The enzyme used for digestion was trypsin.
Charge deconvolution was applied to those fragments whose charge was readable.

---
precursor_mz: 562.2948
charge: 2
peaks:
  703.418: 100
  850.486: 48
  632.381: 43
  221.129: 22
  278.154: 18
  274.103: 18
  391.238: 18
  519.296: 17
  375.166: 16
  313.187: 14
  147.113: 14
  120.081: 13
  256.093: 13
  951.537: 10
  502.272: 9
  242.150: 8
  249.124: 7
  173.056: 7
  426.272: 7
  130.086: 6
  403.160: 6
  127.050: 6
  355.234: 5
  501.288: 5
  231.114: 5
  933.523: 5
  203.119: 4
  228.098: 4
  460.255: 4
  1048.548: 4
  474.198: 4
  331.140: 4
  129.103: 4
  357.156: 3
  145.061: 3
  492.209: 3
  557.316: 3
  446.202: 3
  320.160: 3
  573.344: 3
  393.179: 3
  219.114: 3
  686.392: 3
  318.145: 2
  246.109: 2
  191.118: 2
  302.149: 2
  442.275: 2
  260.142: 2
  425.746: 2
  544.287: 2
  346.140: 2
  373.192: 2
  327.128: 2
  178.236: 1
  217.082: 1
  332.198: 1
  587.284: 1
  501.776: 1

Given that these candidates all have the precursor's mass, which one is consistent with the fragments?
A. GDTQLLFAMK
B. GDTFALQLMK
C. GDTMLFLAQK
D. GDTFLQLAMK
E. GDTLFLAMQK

Option: B; peptide: GDTFALQLMK.

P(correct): 99%
Ion assignments: imm. F 120.081, y1-H2O 129.103, y1-NH3 130.086, a2 145.061, y1 147.113, b2 173.056, internal-FA-CO 191.118, internal-DT 217.082, internal-FA 219.114, internal-TF-CO 221.129, internal-TF-H2O 231.114, internal-LQ 242.150, a3 246.109, internal-TF 249.124, b3-H2O 256.093, y2-H2O 260.142, b3 274.103, y2 278.154, internal-TFA-H2O 302.149, internal-ALQ 313.187, internal-TFA 320.160, internal-FAL 332.198, internal-LQL 355.234, internal-QLM 373.192, y3 391.238, b4-H2O 403.160, y7++ 425.746, internal-ALQL 426.272, internal-FALQ 460.255, b5-H2O 474.198, b5 492.209, y4-H2O 501.288, y4-NH3 502.272, y4 519.296, b6-H2O 587.284, y5 632.381, y6-NH3 686.392, y6 703.418, y7 850.486, y8-H2O 933.523, y8 951.537, y9-H2O 1048.548